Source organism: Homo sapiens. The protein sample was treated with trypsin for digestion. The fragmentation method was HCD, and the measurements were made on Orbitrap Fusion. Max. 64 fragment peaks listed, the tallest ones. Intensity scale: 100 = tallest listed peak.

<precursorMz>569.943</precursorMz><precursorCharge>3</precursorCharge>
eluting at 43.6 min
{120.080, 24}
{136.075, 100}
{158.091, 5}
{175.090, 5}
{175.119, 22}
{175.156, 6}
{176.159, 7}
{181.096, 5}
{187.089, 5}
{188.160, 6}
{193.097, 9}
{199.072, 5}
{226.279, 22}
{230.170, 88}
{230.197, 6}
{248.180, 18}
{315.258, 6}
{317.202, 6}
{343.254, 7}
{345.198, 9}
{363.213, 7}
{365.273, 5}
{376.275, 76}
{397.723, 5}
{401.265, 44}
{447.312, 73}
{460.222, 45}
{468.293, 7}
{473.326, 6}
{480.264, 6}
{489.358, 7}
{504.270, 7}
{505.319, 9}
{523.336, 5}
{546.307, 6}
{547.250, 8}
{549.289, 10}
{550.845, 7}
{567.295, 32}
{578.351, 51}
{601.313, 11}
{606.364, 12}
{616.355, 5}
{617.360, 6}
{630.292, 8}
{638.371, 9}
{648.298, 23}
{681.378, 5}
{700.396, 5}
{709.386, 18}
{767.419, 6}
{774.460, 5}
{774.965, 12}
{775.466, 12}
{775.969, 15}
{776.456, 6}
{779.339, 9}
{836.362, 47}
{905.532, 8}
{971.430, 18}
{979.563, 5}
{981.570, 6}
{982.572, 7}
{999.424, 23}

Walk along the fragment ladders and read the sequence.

Precursor at m/z 569.943 and 3+, hence neutral mass 1706.807 Da.

For the y series, read from the C-terminus and start from water plus a proton (19.018):
y1 376.275: +357.257 = K(+229.16)
y2 447.312: +71.037 = A
y3 578.351: +131.039 = M
y4 709.386: +131.035 = M
Taking the last y ion from MH+ leaves 998.43 = a gap that this step does not resolve

b series, reading in from the N-terminus, initial value a proton (1.007):
b1 345.198: +344.191 = D with the terminal +229.16
b2 460.222: +115.024 = a gap consistent with D
b3 547.250: +87.028 = S
b4 648.298: +101.048 = T
b5 779.339: +131.041 = M
b6 836.362: +57.023 = G
b7 999.424: +163.062 = Y

Combined: (+229.16)-D(115.024 Da)STMGYMMAK(+229.16). These steps give only the mass of each gap.

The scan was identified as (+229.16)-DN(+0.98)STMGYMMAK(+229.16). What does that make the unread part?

N(+0.98) accounts for the 115.024 gap (calc. 115.027).
Calculated mass 1706.808 Da; observed 1706.807 Da.

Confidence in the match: 99%
Identified fragments:
Y immonium 136.08
tag ion 230.17
y1 376.28
y2 447.31
y3 578.35
b6 836.36
b2 460.22
b7 999.42
b4 648.30
y4 709.39
a7 971.43
b1 345.20
b5 779.34
b4-H2O 630.29
b3 547.25
a1 317.20